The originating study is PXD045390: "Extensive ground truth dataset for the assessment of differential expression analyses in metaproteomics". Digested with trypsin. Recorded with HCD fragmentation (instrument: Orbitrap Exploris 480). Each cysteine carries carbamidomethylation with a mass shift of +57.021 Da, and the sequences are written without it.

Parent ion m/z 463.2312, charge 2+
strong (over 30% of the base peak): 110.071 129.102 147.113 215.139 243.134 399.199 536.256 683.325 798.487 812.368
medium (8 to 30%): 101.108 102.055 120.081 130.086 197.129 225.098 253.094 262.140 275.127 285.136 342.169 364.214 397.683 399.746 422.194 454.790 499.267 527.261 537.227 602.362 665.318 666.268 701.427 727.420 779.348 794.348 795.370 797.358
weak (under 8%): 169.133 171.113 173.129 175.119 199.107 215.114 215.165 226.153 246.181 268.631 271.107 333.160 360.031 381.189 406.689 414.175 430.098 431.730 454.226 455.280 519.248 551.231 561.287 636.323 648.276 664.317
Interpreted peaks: 101.108: immonium K | 102.055: immonium E | 110.071: immonium H | 120.081: immonium F | 129.102: y1-H2O | 130.086: y1-NH3 | 147.113: y1 | 215.139: a2 | 225.098: int. HD-CO | 243.134: b2 | 253.094: int. HD | 262.140: y2 | 268.631: y4²⁺ | 275.127: int. HH | 285.136: int. FH | 333.160: y5-H2O²⁺ | 342.169: y5²⁺ | 381.189: y3-H2O | 397.683: y6-H2O²⁺ | 399.199: y3 | 406.689: y6²⁺ | 414.175: int. EFH | 422.194: int. FHH | 454.226: precursor-H2O²⁺ | 499.267: a4 | 527.261: b4 | 536.256: y4 | 636.323: a5 | 664.317: b5 | 665.318: y5-H2O | 683.325: y5 | 779.348: b6 | 812.368: y6
Peptide call: LEFHHDK
Probability correct: 99%
Other candidates: -
Elemental formula: C42H60N12O12 | Calculated monoisotopic mass: 924.4454 Da | Matched intensity: 71% | Precursor neutral mass: 924.448 Da | Peptide ends: one end was not made by the enzyme